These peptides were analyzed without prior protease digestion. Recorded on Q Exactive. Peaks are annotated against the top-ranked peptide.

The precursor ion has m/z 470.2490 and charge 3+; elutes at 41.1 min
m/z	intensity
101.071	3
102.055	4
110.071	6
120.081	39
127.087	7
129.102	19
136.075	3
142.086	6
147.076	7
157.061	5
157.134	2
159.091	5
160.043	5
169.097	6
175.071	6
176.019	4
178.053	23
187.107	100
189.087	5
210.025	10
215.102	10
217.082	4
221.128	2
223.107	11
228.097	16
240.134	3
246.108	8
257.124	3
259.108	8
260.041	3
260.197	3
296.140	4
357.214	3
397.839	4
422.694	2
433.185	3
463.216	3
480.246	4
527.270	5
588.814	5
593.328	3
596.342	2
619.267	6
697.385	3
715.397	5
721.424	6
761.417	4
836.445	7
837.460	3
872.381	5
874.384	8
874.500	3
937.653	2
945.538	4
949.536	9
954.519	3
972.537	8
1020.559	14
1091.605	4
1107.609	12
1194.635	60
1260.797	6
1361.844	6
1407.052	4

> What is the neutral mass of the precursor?
Multiplying (m/z − 1.00728) by 3 gives a neutral mass of 1407.725 Da.

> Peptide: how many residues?
13 residues long.

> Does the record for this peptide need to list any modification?
No reportable modification.

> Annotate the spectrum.
223.11 -> y2, 480.25 -> y4, 593.33 -> y5, 721.42 -> y6, 836.45 -> y7, 949.54 -> y8, 1020.56 -> y9, 1107.61 -> y10, 1194.64 -> y11, 215.10 -> b2, 463.22 -> y4-NH3, 588.81 -> y11-H2O²⁺, 187.11 -> a2, 147.08 -> internal SS-CO, 157.06 -> internal SS-H2O, 175.07 -> internal SS, 228.10 -> internal SSA-H2O, 246.11 -> internal SSA, 357.21 -> internal LDK, 102.06 -> imm(E), 120.08 -> imm(F)

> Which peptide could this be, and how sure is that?
DVSSALDKLKEFG (confident, 99%)

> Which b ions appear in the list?
b2.

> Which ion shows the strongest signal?
Identity of m/z 187.107: a2 - the first 2 residues (DV), charge 1+, minus CO.

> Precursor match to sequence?
The m/z should be 470.2488 in theory, so the error is +0.4 ppm.